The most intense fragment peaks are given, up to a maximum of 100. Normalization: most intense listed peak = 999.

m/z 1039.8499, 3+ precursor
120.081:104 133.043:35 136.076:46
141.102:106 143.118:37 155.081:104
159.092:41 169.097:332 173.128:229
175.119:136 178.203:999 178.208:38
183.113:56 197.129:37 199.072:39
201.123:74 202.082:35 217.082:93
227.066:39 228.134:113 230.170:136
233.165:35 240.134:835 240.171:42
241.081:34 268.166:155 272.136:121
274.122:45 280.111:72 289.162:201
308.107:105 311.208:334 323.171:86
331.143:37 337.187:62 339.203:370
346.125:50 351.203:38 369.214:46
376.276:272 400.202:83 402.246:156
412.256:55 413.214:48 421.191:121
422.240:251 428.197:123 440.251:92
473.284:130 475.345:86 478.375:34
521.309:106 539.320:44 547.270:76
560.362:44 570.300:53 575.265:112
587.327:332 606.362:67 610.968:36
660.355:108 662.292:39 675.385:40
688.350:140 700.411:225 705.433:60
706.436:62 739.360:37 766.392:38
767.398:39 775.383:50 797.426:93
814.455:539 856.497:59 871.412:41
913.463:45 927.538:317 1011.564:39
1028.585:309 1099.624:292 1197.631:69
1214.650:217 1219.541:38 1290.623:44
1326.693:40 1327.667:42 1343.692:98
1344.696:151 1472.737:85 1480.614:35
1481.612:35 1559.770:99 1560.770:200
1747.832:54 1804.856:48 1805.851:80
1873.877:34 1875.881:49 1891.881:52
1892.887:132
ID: TVPAAVPGIC[Carbamidomethyl]FLSGGMSEEDATLNLNAINR
Certainty: 99%
Mass error: +0.3 ppm
Explained intensity: 59%
Bond coverage: 21 of 29
Source protein: Fructose-bisphosphate aldolase B (Aldob, Q91Y97)
Position in protein: 260-289
Neutral mass: 3116.528 Da
Annotated peaks: 175.119 -> y1, 289.162 -> y2, 402.246 -> y3, 473.284 -> y4, 587.327 -> y5, 700.411 -> y6, 814.455 -> y7, 927.538 -> y8, 1028.585 -> y9, 1099.624 -> y10, 1214.650 -> y11, 1343.692 -> y12, 1472.737 -> y13, 1559.770 -> y14, 1747.832 -> y16, 1804.856 -> y17, 1891.881 -> y18, 201.123 -> b2, 369.214 -> b4, 440.251 -> b5, 539.320 -> b6, 272.136 -> y2-NH3, 570.300 -> y5-NH3, 797.426 -> y7-NH3, 1011.564 -> y9-NH3, 1197.631 -> y11-NH3, 1873.877 -> y18-H2O, 183.113 -> b2-H2O, 351.203 -> b4-H2O, 422.240 -> b5-H2O, 521.309 -> b6-H2O, 675.385 -> b8-H2O, 173.128 -> a2, 412.256 -> a5, 202.082 -> internal SGG, 240.134 -> internal PAA, 268.166 -> internal VPA, 331.143 -> internal GIC[Carbamidomethyl], 339.203 -> internal VPAA, 346.125 -> internal SEE, 413.214 -> internal NLNA, 421.191 -> internal IC[Carbamidomethyl]F, 428.197 -> internal PGIC[Carbamidomethyl], 575.265 -> internal PGIC[Carbamidomethyl]F, 688.350 -> internal PGIC[Carbamidomethyl]FL, 120.081 -> Imm-F, 133.043 -> Imm-C(cam), 1344.696 -> y12 iso1, 1805.851 -> y17 iso1

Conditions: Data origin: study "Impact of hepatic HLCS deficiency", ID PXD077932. Organism of origin: Mus musculus. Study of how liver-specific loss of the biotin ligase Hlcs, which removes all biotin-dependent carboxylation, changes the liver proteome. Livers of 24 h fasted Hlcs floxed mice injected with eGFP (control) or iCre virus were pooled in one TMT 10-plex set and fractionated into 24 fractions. Peptides were produced with trypsin as the protease. Fragmentation was carried out by HCD, with Orbitrap Fusion Lumos as the instrument.